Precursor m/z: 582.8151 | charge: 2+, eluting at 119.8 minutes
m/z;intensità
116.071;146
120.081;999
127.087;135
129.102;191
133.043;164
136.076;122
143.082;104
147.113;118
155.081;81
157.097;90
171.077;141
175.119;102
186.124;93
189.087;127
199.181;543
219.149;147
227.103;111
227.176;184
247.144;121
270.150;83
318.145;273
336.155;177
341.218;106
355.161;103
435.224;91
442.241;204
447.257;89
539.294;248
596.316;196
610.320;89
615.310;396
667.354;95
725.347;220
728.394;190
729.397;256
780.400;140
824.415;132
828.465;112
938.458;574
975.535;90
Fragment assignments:
147.113	y1 +K
447.257	y5
610.320	y6 +Y
725.347	y7 +D
824.415	y8 +V
938.458	y9 +N
227.176	b2 +LI
341.218	b3 +N
129.102	y1-H2O
199.181	a2
136.076	immonium Y
Putative peptide: LINVDYSGGVK
Assignment confidence: 99%
Alternatives: none
Mods: none
Formula: C52H85N13O17
Error: -2.6 ppm
Cleavages seen: 6 of 10
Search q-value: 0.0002
Precursor neutral mass: 1163.616 Da
Probably mixed in: STFVLPEQNK [z=2] - b2 189.087, b3 336.155, b4 435.224, y5 615.310, y6 728.394

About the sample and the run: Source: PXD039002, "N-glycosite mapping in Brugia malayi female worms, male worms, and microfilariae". Sample: Brugia malayi. Conditions of this sample: material: whole worms; time: adult male; treatment: PNGase F deglycosylation in 18O water; extract: total tryptic peptides (no enrichment). Proteins were cut into peptides with trypsin. Mass spectrometer used: Q Exactive.